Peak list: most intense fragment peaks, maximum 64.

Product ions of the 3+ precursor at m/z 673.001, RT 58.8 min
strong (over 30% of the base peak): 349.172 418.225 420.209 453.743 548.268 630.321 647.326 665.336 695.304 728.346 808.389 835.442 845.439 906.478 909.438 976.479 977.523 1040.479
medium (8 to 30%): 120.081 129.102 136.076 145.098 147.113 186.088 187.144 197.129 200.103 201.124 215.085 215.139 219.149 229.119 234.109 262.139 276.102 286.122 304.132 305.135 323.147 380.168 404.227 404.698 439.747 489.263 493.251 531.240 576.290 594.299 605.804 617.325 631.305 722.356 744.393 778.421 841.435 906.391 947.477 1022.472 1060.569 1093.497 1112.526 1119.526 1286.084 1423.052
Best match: NAHGLTALGAAMTLM[+15.9949]QASDK 99%
Formula: C83H141N25O29S2
Theoretical neutral mass: 2015.9768 Da
Share of listed intensity explained: 80%
Observed mass: 2015.981 Da
Residues whose order the peaks leave open: N1-A2
Assignments: b(9) = 835.442, y(8) = 909.438, b(10) = 906.478, y(7) = 808.389, b(7) = 665.336, y(6) = 695.304, y(8)-CH4SO = 845.439, b(11) = 977.523, b(9) 2+ = 418.225, y(3) = 349.172, y(4) = 420.209, y(9) = 1040.479, b(10) 2+ = 453.743, b(7)-H2O = 647.326, y(5) = 548.268, y(9)-CH4SO = 976.479, y(5)-NH3 = 531.240, y(7)-CH4SO = 744.393, b(2) = 186.088, y(1) = 147.113, b(8) = 778.421, b(5) = 493.251, b(3)-H2O = 305.135, b(6) = 594.299, y(6)-CH4SO = 631.305, y(10)-H2O = 1093.497, b(11) 2+ = 489.263, internal LT-CO = 187.144, y(1)-H2O = 129.102, y(2) = 262.139, b(6)-H2O = 576.290, internal LT-H2O = 197.129, b(3) = 323.147, internal M[+15.9949]Q = 276.102, y(7) 2+ = 404.698, internal QA = 200.103, b(4) = 380.168, internal AMT-H2O = 286.122, y(9)-H2O = 1022.472, internal LT = 215.139, internal AMT = 304.132

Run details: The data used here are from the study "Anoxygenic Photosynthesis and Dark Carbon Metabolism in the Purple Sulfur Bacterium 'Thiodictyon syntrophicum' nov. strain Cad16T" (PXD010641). Sample source (organism): Candidatus Thiodictyon syntrophicum str. Cad16. Sample conditions: strain: Cad16T; genome: GCA_002813775.1; material: cells from in situ dialysis bag culture; medium: autotrophic Pfennig's medium II; setting: Lake Cadagno chemocline, in situ. The protein sample was treated with trypsin for digestion. The instrument was Q Exactive, and the fragmentation method was HCD.